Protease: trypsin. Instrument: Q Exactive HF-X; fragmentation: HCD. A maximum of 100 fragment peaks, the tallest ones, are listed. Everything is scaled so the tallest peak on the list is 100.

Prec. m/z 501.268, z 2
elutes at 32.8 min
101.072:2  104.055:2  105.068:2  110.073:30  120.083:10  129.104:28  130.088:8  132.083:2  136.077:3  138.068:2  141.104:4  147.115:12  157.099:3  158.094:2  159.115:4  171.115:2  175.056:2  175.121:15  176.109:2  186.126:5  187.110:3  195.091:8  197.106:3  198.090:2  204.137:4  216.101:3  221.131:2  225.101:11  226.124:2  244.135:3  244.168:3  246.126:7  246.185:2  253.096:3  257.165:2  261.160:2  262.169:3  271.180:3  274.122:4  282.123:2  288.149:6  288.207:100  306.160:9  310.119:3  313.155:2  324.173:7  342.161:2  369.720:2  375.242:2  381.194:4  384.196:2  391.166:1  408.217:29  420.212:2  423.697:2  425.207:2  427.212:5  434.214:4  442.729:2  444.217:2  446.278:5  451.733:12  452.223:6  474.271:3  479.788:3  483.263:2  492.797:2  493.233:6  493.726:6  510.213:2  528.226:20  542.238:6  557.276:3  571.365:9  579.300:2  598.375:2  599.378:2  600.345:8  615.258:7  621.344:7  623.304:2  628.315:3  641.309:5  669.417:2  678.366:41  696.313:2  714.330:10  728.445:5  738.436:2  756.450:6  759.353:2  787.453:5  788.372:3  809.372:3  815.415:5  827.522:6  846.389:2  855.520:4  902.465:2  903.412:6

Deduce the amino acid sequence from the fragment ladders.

Precursor: m/z 501.268; charge: 2+; neutral mass: 1000.521 Da.

The y-ion series, read from the C-terminus, with a start of 19.018 (water plus a proton):
y1 175.121: +156.103 = R
y2 288.207: +113.086 = L/I
y 474.271: +186.064 = a gap that may be W, or A + D, or E + G (this step gives no order)
y 621.344: +147.073 = F
y 678.366: +57.022 = G
y 902.465: +224.099 = a gap that may be H + S (this step gives no order)
Last y -> MH+ (whole peptide): 99.06 = V

From the N-terminus, the b series, with one proton (1.007) as its origin:
b2 187.110: +186.103 = a gap that may be S + V (this step gives no order)
b3 324.173: +137.063 = H
b4 381.194: +57.021 = G
b 714.330: +333.136 = a gap that may be F + W (this step gives no order)
Delta mass, final b ion to full peptide (MH+ minus water): 269.19 = a gap that may be L/I + R (this step gives no order)

Across the two ladders, b 187.110 to the complement of y 902.465: 87.04 = S

Putting the steps together: VSHGF<gap 186.064>LR. This is not a full sequence. L is written for L/I.

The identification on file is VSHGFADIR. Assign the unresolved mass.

AD weighs 186.064, for the gap of 186.064.
Its calculated mass is 1000.509 Da, and the precursor gives 1000.521.

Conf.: near certain, 99%
Fragment matches: y1 175.121 | y2 288.207 | y4 474.271 | y5 621.344 | y6 678.366 | y7^2+ 408.217 | y8 902.465 | y8^2+ 451.733 | b2 187.110 | b3 324.173 | b4 381.194 | b7 714.330 | y1-NH3 158.094 | y2-NH3 271.180 | y8-H2O^2+ 442.729 | b3-H2O 306.160 | b7-H2O 696.313 | a2 159.115 | internal HG 195.091 | internal SH-CO 197.106 | internal SH 225.101 | internal SHG 282.123 | internal HGF 342.161 | internal GFAD 391.166 | imm(H) 110.073 | imm(F) 120.083